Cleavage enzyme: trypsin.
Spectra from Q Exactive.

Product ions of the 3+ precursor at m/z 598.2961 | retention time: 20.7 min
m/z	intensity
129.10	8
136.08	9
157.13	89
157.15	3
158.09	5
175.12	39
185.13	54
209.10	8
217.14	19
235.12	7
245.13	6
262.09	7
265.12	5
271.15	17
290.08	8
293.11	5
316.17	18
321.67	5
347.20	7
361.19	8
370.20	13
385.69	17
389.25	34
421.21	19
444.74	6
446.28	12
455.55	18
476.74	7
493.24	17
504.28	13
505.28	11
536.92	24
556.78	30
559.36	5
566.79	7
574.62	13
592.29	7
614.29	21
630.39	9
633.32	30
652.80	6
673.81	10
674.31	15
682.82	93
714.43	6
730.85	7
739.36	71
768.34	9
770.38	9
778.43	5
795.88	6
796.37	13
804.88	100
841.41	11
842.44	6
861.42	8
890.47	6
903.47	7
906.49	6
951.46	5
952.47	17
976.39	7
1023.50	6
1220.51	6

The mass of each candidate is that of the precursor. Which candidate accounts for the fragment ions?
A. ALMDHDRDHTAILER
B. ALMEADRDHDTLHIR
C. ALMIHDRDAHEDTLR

Select C (ALMIHDRDAHEDTLR).

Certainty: secure, 99%
Matched peaks:
175.12 → y1
389.25 → y3
504.28 → y4
633.32 → y5
770.38 → y6
385.69 → y6(2+)
841.41 → y7
421.21 → y7(2+)
556.78 → y9(2+)
614.29 → y10(2+)
682.82 → y11(2+)
739.36 → y12(2+)
493.24 → y12(3+)
804.88 → y13(2+)
536.92 → y13(3+)
861.42 → y14(2+)
574.62 → y14(3+)
185.13 → b2
316.17 → b3
952.47 → b8
476.74 → b8(2+)
1023.50 → b9
158.09 → y1-NH3
673.81 → y11-H2O(2+)
674.31 → y11-NH3(2+)
730.85 → y12-NH3(2+)
795.88 → y13-H2O(2+)
796.37 → y13-NH3(2+)
157.13 → a2
592.29 → precursor-H2O(3+)
209.10 → AH internal
217.14 → LM-CO internal
245.13 → LM internal
Probable second peptide in the scan: C(+57.02)EQM(+15.99)AIVTAR (2+), giving b2 290.08, y3 347.20, y4 446.28, y5 559.36, y6 630.39